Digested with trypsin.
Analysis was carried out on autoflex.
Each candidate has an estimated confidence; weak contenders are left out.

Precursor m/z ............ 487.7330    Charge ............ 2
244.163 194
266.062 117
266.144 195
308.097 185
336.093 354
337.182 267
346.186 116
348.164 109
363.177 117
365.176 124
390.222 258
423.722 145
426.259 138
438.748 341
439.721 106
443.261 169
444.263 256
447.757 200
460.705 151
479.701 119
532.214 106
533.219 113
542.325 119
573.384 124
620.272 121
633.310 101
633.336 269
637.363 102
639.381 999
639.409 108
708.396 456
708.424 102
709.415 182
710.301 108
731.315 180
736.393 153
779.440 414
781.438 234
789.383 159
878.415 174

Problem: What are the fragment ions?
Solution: y6 = 639.381 | y7-H3PO4 = 708.396 | y8-H3PO4 = 779.440 | b3 = 336.093 | parent-H3PO4++ = 438.748 | b7-H3PO4 = 633.336 | y8-H3PO4++ = 390.222 | y2 = 244.163 | a3 = 308.097 | b7 = 731.315 | y4 = 443.261 | y5 = 542.325 | b5 = 532.214

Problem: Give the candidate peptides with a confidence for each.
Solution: PAS[+79.9663]PVAQPK
Confidence: almost certain, 99%
Alternative assignments: none in contention

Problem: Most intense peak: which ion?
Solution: m/z 639.381 represents y6, namely the last 6 residues (PVAQPK), charge 1+.

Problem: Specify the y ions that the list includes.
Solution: y2, y4, y5 and y6.

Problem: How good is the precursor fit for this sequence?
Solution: Theoretical m/z = 487.7390, thus error = -12.3 ppm.

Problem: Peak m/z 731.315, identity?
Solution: The ion b7 accounts for m/z 731.315: the first 7 residues (PASPVAQ), charge 1+.